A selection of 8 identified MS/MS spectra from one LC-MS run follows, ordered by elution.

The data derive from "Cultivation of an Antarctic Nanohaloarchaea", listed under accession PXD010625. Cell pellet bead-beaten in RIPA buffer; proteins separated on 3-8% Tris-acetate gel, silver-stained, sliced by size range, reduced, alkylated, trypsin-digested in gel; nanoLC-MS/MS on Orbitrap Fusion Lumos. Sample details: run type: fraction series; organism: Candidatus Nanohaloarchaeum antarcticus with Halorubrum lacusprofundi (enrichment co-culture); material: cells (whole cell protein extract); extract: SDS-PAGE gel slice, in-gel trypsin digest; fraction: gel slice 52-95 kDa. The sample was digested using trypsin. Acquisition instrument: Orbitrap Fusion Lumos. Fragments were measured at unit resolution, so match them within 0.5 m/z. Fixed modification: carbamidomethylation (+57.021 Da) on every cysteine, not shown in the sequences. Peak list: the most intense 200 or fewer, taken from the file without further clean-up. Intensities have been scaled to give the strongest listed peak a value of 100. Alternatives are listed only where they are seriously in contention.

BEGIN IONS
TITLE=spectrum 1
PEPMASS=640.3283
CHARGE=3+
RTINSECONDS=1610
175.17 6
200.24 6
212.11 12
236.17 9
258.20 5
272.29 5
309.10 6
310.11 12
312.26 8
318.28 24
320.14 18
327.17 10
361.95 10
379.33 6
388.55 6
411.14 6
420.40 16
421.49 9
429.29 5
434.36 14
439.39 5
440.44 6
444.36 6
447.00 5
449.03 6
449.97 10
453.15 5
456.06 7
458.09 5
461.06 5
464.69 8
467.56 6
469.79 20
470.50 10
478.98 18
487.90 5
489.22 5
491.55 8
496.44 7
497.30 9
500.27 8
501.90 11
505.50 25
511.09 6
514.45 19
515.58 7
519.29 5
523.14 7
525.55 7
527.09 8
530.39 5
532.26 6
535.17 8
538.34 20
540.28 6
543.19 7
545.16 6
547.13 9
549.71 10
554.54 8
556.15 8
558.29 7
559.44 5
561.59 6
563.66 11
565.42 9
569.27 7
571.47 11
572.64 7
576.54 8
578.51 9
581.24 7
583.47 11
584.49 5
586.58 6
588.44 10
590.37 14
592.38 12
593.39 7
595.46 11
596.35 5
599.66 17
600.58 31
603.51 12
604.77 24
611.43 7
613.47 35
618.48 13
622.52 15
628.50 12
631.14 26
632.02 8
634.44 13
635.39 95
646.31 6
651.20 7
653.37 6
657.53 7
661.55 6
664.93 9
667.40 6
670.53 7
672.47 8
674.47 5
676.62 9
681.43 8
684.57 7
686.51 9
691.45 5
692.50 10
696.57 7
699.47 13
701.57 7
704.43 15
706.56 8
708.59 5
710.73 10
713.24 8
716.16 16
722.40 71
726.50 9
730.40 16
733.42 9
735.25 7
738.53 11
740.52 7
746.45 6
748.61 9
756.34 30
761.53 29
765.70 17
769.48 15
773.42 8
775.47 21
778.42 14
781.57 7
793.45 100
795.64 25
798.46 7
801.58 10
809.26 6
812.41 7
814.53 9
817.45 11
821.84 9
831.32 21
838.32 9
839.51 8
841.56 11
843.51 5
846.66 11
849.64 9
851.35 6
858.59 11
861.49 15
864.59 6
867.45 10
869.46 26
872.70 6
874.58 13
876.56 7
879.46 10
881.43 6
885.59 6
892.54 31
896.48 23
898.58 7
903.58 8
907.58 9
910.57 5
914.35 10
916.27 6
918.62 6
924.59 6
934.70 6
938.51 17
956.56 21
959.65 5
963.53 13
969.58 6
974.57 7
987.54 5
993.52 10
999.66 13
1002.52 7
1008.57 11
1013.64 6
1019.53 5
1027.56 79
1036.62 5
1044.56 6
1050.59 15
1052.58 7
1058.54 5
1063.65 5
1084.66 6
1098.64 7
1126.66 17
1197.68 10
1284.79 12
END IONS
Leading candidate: GADREVAGLSAVASPPEHR
P(correct): 99%
Other possibilities: none found
Molecular formula: C80H131N27O28
Monoisotopic mass: 1917.9657 Da
Error: -1.4 ppm
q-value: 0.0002
Precursor neutral mass: 1917.963 Da
Peak annotations: {"175.17": "y1", "312.26": "y2", "538.34": "y4", "635.39": "y5", "722.40": "y6", "793.45": "y7", "892.54": "y8", "963.53": "y9", "1050.59": "y10", "699.47": "b7", "756.34": "b8", "869.46": "b9", "956.56": "b10", "478.98": "b10(2+)", "1027.56": "b11", "514.45": "b11(2+)", "1126.66": "b12", "1197.68": "b13", "599.66": "b13(2+)", "1284.79": "b14", "704.43": "y6-H2O", "775.47": "y7-H2O", "681.43": "b7-H2O", "938.51": "b10-H2O"}

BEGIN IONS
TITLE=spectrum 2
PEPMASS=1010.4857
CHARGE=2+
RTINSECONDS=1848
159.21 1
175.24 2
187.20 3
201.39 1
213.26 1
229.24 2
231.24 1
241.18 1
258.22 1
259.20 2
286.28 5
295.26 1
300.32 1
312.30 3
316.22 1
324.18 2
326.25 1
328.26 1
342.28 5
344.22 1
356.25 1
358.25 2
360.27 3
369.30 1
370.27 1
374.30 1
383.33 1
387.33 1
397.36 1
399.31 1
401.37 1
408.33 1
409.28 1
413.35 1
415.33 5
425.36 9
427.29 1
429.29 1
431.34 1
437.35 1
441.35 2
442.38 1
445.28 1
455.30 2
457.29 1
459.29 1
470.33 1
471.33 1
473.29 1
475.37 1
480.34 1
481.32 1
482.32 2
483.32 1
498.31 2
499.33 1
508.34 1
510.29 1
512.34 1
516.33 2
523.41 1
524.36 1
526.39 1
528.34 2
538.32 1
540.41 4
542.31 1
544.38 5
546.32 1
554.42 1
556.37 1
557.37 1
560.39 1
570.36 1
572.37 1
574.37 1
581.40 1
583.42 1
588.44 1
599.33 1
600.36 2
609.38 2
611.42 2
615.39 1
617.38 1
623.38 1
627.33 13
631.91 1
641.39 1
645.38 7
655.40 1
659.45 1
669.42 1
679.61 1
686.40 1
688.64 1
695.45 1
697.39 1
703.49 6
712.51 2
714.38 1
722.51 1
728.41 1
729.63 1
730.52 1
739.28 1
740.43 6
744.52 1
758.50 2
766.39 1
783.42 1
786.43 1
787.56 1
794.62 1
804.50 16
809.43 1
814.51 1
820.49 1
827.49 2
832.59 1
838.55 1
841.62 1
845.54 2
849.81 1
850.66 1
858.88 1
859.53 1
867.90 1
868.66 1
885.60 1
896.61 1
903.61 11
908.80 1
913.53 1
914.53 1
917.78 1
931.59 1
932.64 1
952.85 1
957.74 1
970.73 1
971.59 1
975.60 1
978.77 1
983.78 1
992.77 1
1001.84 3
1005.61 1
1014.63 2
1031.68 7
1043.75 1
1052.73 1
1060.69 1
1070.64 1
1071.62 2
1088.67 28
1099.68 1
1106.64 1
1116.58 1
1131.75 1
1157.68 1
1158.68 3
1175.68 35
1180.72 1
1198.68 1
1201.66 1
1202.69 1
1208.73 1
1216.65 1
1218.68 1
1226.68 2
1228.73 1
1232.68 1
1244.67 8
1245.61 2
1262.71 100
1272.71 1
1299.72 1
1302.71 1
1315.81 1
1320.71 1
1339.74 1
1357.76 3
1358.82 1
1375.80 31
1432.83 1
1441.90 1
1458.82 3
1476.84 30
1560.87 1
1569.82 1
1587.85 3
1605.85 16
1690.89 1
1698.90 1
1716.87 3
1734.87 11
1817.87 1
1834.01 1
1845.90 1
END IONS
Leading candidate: DAVEETISSGQVTYDLHR
P(correct): 99%
Other possibilities: none found
Molecular formula: C85H134N24O33
Monoisotopic mass: 2018.9545 Da
Error: +1.2 ppm
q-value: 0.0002
Precursor neutral mass: 2018.957 Da
Peak annotations: {"175.24": "y1", "312.30": "y2", "425.36": "y3", "540.41": "y4", "703.49": "y5", "804.50": "y6", "903.61": "y7", "1031.68": "y8", "1088.67": "y9", "1175.68": "y10", "1262.71": "y11", "1375.80": "y12", "1476.84": "y13", "1605.85": "y14", "1734.87": "y15", "187.20": "b2", "286.28": "b3", "415.33": "b4", "544.38": "b5", "645.38": "b6", "1158.68": "y10-NH3", "1244.67": "y11-H2O", "1357.76": "y12-H2O", "1458.82": "y13-H2O", "1587.85": "y14-H2O", "1716.87": "y15-H2O", "627.33": "b6-H2O", "740.43": "b7-H2O", "1001.84": "precursor-H2O(2+)"}

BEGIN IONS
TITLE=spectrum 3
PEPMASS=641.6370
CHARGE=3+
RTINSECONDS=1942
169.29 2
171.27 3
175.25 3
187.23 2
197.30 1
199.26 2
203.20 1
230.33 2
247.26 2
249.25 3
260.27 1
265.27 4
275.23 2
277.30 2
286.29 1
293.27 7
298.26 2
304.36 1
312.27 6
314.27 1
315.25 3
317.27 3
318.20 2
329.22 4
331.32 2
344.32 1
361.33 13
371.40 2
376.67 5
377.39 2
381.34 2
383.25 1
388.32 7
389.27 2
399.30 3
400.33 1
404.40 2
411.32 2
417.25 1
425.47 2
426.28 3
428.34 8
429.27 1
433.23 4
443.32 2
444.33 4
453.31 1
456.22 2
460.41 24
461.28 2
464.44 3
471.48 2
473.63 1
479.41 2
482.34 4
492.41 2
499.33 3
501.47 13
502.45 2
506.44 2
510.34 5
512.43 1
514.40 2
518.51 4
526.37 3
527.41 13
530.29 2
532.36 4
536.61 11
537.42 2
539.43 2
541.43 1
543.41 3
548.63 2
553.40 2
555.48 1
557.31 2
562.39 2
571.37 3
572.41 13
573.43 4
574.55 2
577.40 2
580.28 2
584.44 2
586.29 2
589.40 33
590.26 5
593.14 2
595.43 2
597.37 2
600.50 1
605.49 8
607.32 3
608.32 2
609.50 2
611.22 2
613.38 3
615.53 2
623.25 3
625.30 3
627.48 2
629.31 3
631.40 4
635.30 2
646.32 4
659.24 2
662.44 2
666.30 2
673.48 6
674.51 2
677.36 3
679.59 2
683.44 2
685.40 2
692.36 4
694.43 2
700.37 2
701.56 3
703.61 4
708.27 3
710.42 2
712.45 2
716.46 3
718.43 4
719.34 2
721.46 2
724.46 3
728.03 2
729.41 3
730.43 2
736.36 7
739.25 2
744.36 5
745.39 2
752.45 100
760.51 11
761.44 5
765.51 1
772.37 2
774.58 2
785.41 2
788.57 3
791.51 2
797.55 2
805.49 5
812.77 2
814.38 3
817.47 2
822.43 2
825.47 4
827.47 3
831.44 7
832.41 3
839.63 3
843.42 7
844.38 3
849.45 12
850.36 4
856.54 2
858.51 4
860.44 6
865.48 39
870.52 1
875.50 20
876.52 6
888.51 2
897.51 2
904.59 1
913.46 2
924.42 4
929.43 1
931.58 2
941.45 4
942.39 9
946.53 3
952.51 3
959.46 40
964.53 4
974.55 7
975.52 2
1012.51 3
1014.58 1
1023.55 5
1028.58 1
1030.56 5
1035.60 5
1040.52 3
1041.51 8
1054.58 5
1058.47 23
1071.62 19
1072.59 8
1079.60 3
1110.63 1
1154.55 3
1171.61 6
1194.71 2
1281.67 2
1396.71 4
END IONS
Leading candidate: VVDNVDSDDVIYEVGER
P(correct): 99%
Other possibilities: none found
Molecular formula: C81H127N21O33
Monoisotopic mass: 1921.8905 Da
Error: -0.7 ppm
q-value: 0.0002
Precursor neutral mass: 1921.889 Da
Peak annotations: {"175.25": "y1", "361.33": "y3", "460.41": "y4", "589.40": "y5", "752.45": "y6", "865.48": "y7", "964.53": "y8", "1079.60": "y9", "1396.71": "y12", "805.49": "y14(2+)", "199.26": "b2", "428.34": "b4", "527.41": "b5", "729.41": "b7", "959.46": "b9", "1058.47": "b10", "1171.61": "b11", "571.37": "y5-H2O", "572.41": "y5-NH3", "411.32": "b4-NH3", "510.34": "b5-NH3", "712.45": "b7-NH3", "942.39": "b9-NH3", "1041.51": "b10-NH3", "171.27": "a2", "429.27": "b4+i", "461.28": "y4+i", "573.43": "y5-NH3+i", "590.26": "y5+i", "730.43": "b7+i"}

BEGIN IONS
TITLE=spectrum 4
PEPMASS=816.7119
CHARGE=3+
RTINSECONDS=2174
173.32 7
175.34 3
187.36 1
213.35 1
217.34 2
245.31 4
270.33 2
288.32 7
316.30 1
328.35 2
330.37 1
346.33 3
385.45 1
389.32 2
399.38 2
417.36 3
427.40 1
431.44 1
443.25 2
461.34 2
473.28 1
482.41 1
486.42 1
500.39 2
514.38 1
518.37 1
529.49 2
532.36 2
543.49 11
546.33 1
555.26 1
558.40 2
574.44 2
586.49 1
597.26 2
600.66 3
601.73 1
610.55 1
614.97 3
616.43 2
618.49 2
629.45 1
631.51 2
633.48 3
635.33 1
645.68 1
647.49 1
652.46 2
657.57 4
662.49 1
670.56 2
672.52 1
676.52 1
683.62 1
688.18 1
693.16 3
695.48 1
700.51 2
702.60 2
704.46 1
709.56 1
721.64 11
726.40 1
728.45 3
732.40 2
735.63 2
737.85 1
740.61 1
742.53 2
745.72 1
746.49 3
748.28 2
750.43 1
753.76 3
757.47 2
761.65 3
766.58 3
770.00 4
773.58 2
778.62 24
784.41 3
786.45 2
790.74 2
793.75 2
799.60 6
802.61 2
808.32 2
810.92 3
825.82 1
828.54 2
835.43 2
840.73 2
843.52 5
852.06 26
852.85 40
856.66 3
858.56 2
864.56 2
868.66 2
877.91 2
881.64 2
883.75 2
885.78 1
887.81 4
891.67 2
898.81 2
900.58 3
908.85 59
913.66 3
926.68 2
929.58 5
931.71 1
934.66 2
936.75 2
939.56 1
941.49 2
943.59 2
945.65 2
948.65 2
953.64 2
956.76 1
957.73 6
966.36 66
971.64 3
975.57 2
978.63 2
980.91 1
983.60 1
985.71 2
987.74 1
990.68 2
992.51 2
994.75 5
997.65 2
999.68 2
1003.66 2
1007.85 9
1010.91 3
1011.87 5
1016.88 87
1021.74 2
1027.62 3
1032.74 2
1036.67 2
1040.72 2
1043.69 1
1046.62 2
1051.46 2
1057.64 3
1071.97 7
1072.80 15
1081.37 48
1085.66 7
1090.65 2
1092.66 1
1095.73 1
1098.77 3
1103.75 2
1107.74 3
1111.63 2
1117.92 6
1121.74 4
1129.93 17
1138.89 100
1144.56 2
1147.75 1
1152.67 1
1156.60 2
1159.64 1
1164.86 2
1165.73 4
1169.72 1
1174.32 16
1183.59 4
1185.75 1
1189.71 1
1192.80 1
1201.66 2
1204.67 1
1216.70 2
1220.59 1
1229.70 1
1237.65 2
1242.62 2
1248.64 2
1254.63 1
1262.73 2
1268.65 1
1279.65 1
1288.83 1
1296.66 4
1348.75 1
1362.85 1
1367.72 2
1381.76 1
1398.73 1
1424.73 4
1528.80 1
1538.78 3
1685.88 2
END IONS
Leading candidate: TADETDLFNGALDRYNWQYR
P(correct): 99%
Other possibilities: none found
Molecular formula: C108H154N30O36
Monoisotopic mass: 2447.1142 Da
Error: -0.1 ppm
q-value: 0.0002
Precursor neutral mass: 2447.114 Da
Peak annotations: {"175.34": "y1", "652.46": "y4", "766.58": "y5", "929.58": "y6", "1085.66": "y7", "543.49": "y7(2+)", "693.16": "y10(2+)", "721.64": "y11(2+)", "778.62": "y12(2+)", "852.06": "y13(2+)", "908.85": "y14(2+)", "966.36": "y15(2+)", "1016.88": "y16(2+)", "1081.37": "y17(2+)", "1138.89": "y18(2+)", "1174.32": "y19(2+)", "173.32": "b2", "288.32": "b3", "417.36": "b4", "633.48": "b6", "746.49": "b7", "1007.85": "y16-H2O(2+)", "1129.93": "y18-H2O(2+)", "399.38": "b4-H2O", "728.45": "b7-H2O"}

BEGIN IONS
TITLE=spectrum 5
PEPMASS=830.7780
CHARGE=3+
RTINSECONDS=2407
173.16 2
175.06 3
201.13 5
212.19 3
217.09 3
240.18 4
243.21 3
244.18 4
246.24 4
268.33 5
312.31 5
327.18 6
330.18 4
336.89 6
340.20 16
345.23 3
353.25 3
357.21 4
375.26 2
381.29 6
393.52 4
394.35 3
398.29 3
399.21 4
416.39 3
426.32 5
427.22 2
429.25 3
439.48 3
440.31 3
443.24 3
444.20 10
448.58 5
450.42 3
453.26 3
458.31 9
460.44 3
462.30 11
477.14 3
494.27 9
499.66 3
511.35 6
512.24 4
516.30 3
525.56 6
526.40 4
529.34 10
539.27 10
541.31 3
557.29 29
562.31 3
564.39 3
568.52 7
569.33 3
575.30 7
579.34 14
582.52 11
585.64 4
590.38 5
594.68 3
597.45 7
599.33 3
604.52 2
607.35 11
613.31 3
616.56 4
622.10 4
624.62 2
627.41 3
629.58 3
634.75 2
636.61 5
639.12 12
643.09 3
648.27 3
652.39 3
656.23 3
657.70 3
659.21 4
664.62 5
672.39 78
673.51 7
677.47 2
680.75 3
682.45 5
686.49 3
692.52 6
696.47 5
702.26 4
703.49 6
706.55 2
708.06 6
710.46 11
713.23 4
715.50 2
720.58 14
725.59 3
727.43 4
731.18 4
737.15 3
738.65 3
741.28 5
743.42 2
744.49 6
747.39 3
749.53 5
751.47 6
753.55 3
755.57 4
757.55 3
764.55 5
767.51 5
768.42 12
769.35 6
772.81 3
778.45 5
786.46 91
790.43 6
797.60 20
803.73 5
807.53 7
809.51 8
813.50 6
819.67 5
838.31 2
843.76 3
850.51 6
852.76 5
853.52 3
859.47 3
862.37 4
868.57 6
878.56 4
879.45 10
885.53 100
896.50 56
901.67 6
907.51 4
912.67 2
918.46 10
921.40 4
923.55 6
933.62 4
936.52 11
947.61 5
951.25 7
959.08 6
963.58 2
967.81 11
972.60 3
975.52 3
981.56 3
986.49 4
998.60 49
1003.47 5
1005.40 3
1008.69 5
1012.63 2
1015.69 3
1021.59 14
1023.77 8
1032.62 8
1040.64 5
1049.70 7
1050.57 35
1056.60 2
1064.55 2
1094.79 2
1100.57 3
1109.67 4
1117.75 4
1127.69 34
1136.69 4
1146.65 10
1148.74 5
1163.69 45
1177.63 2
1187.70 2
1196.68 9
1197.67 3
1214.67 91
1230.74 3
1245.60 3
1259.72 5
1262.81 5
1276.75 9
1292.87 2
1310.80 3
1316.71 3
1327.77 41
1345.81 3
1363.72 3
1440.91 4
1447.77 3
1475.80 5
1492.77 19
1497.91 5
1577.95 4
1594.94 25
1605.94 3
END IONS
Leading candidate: VTGGELPNQPGIISEIVNPLSEAR
P(correct): 99%
Other possibilities: none found
Molecular formula: C108H180N30O37
Monoisotopic mass: 2489.3126 Da
Error: -0.2 ppm
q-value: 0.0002
Precursor neutral mass: 2489.312 Da
Peak annotations: {"246.24": "y2", "375.26": "y3", "462.30": "y4", "575.30": "y5", "672.39": "y6", "786.46": "y7", "885.53": "y8", "998.60": "y9", "1127.69": "y10", "1214.67": "y11", "1327.77": "y12", "1440.91": "y13", "1497.91": "y14", "1594.94": "y15", "967.81": "y18(2+)", "201.13": "b2", "444.20": "b5", "557.29": "b6", "768.42": "b8", "896.50": "b9", "1050.57": "b11", "1163.69": "b12", "582.52": "b12(2+)", "1276.75": "b13", "639.12": "b13(2+)", "1363.72": "b14", "1492.77": "b15", "1605.94": "b16", "539.27": "b6-H2O", "879.45": "b9-NH3", "1032.62": "b11-H2O", "1146.65": "b12-NH3", "173.16": "a2", "529.34": "a6", "673.51": "y6+i", "769.35": "b8+i"}

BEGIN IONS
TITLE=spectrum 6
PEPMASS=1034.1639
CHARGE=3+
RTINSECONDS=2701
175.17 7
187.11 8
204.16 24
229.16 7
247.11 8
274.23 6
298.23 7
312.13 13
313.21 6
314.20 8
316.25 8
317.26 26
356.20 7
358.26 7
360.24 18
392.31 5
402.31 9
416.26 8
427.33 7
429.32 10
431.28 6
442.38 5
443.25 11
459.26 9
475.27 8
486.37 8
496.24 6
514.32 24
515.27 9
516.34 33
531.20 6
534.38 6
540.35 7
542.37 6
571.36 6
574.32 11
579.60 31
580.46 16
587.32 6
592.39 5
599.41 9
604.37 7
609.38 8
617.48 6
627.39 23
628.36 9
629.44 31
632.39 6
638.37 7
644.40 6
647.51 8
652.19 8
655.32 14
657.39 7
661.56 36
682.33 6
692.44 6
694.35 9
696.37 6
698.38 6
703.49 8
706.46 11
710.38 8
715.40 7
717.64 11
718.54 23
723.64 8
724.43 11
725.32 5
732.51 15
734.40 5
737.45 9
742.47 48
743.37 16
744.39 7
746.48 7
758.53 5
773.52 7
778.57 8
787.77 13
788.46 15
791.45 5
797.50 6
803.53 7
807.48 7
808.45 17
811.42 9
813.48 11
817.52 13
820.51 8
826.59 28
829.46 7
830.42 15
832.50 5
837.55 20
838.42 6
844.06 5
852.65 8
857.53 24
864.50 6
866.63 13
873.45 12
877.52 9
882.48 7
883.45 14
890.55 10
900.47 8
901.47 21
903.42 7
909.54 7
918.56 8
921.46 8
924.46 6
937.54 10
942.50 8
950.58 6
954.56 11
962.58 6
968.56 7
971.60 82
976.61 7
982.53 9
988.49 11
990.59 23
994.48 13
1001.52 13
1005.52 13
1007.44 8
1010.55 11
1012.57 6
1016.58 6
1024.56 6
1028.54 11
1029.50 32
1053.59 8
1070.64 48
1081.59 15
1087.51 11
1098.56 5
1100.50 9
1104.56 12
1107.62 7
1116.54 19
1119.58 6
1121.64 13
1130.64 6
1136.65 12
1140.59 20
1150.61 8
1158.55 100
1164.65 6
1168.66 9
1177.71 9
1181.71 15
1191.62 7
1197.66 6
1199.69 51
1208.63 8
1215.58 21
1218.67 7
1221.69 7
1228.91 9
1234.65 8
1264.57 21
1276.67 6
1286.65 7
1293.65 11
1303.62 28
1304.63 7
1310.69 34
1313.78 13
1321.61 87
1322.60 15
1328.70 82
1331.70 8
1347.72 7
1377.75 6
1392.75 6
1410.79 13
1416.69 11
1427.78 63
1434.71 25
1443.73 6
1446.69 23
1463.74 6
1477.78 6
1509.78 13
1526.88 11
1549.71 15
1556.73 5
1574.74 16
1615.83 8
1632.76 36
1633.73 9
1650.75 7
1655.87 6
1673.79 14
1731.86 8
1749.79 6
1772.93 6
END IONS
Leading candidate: MDLVDYKESSYDQVVEEVNDLLNQVR
P(correct): 99%
Other possibilities: none found
Molecular formula: C133H210N34O49S
Monoisotopic mass: 3099.4707 Da
Error: -0.3 ppm
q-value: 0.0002
Precursor neutral mass: 3099.470 Da
Peak annotations: {"175.17": "y1", "274.23": "y2", "402.31": "y3", "516.34": "y4", "629.44": "y5", "742.47": "y6", "857.53": "y7", "429.32": "y7(2+)", "971.60": "y8", "1070.64": "y9", "1199.69": "y10", "1328.70": "y11", "1427.78": "y12", "1526.88": "y13", "1010.55": "y17(2+)", "1321.61": "y22(2+)", "247.11": "b2", "360.24": "b3", "459.26": "b4", "574.32": "b5", "737.45": "b6", "994.48": "b8", "1081.59": "b9", "1168.66": "b10", "1331.70": "b11", "1446.69": "b12", "1574.74": "b13", "1673.79": "b14", "1772.93": "b15", "1463.74": "b25(2+)", "954.56": "y8-NH3", "1181.71": "y10-H2O", "1310.69": "y11-H2O", "1410.79": "y12-NH3", "1556.73": "b13-H2O", "942.50": "b16-H2O(2+)", "1140.59": "a10", "1303.62": "a11", "1053.59": "y9-NH3 or a9", "1028.54": "precursor-H2O(3+)", "743.37": "y6+i"}

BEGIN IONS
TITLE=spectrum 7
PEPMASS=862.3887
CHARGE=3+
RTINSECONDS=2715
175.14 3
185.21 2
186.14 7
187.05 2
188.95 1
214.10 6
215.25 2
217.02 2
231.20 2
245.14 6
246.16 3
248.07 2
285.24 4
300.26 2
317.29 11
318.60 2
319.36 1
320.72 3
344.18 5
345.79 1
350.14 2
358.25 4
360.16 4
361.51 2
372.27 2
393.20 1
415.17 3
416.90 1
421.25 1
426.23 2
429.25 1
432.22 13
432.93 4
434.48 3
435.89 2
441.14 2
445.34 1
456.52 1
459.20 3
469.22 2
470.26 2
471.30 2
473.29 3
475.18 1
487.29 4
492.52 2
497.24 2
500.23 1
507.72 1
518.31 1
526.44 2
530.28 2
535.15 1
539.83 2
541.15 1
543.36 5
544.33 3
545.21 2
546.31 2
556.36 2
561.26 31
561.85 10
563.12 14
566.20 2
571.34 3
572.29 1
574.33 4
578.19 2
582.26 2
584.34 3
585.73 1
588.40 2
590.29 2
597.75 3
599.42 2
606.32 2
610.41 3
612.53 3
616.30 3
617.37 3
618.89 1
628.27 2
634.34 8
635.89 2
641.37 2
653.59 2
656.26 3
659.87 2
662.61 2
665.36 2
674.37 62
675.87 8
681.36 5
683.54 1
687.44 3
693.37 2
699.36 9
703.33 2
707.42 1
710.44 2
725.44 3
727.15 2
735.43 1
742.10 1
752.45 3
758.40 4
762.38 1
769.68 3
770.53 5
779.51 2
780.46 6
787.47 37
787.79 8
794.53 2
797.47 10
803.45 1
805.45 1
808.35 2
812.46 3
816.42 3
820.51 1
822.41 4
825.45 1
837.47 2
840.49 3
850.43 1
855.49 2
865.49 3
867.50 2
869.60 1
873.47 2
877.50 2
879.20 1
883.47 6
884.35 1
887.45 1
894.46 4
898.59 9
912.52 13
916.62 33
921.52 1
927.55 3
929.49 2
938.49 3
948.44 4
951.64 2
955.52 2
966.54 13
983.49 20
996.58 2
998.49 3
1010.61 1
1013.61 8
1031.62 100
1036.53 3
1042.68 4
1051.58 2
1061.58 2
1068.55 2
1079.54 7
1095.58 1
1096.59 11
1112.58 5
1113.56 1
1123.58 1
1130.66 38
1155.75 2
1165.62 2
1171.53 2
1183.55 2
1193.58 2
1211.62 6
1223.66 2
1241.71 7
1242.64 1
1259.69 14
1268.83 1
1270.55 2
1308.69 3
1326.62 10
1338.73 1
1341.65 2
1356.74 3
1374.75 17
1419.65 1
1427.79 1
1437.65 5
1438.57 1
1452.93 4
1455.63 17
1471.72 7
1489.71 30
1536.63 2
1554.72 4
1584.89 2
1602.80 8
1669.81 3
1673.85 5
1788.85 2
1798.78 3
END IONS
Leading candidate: NVASDFYDALDDEVDELLEDAAR
P(correct): 99%
Other possibilities: none found
Molecular formula: C110H165N27O45
Monoisotopic mass: 2584.1453 Da
Error: -0.4 ppm
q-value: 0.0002
Precursor neutral mass: 2584.144 Da
Peak annotations: {"175.14": "y1", "317.29": "y3", "432.22": "y4", "561.26": "y5", "674.37": "y6", "787.47": "y7", "916.62": "y8", "1031.62": "y9", "1130.66": "y10", "1259.69": "y11", "1374.75": "y12", "1489.71": "y13", "1602.80": "y14", "1673.85": "y15", "214.10": "b2", "285.24": "b3", "487.29": "b5", "634.34": "b6", "797.47": "b7", "912.52": "b8", "983.49": "b9", "1096.59": "b10", "1211.62": "b11", "1326.62": "b12", "1455.63": "b13", "1554.72": "b14", "1669.81": "b15", "1798.78": "b16", "543.36": "y5-H2O", "898.59": "y8-H2O", "1241.71": "y11-H2O", "1356.74": "y12-H2O", "1471.72": "y13-H2O", "894.46": "b8-H2O", "966.54": "b9-NH3", "1079.54": "b10-NH3", "1437.65": "b13-H2O", "955.52": "a9", "1242.64": "y11-H2O+i", "1438.57": "b13-H2O+i"}

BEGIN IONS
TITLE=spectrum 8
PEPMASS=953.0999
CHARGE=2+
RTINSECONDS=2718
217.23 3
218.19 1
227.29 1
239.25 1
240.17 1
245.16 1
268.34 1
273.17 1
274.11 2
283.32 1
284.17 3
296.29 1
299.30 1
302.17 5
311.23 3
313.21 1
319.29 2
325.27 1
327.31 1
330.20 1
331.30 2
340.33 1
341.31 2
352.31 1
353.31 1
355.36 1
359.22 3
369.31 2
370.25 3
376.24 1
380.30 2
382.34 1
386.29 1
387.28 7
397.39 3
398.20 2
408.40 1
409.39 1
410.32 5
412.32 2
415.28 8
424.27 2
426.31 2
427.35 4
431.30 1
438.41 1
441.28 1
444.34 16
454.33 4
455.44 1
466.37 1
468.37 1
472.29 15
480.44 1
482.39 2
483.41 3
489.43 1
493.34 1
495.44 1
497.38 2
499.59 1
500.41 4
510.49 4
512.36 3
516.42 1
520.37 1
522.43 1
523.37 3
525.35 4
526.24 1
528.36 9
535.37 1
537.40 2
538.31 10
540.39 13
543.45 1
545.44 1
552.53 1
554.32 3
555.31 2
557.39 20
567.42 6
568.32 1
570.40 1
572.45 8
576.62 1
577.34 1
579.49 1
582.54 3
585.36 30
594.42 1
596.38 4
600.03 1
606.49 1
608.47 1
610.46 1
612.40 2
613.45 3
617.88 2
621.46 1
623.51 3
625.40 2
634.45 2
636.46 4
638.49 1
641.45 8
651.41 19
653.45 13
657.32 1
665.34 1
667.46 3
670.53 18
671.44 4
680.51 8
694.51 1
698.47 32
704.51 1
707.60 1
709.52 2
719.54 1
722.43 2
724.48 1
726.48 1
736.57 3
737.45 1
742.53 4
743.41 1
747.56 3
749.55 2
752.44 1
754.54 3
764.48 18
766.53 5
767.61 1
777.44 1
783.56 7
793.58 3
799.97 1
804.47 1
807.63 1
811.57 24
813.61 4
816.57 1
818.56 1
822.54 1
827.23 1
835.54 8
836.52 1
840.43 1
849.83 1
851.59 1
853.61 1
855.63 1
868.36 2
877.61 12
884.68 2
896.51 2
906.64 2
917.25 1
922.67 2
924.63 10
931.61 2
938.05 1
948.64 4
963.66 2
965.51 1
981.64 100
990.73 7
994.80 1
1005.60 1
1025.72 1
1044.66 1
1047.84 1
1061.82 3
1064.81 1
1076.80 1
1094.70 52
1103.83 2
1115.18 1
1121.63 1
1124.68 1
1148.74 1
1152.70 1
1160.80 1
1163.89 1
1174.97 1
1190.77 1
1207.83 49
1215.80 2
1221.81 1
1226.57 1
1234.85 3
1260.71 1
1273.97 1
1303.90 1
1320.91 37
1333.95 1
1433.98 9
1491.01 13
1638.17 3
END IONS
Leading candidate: IGPFGLLIIPAAAVQLLAK
P(correct): 99%
Other possibilities: none found
Molecular formula: C93H157N21O21
Monoisotopic mass: 1904.1863 Da
Error: -0.5 ppm
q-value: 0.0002
Precursor neutral mass: 1904.185 Da
Peak annotations: {"331.30": "y3", "444.34": "y4", "572.45": "y5", "671.44": "y6", "742.53": "y7", "813.61": "y8", "884.68": "y9", "981.64": "y10", "1094.70": "y11", "1207.83": "y12", "1320.91": "y13", "1433.98": "y14", "1491.01": "y15", "1638.17": "y16", "415.28": "b4", "472.29": "b5", "585.36": "b6", "698.47": "b7", "811.57": "b8", "924.63": "b9", "1234.85": "b13", "426.31": "y4-H2O", "427.35": "y4-NH3", "554.32": "y5-H2O", "653.45": "y6-H2O", "963.66": "y10-H2O", "397.39": "b4-H2O", "454.33": "b5-H2O", "567.42": "b6-H2O", "680.51": "b7-H2O", "793.58": "b8-H2O", "387.28": "a4", "557.39": "a6", "670.53": "a7", "783.56": "a8", "455.44": "b5-H2O+i", "568.32": "b6-H2O+i", "743.41": "y7+i"}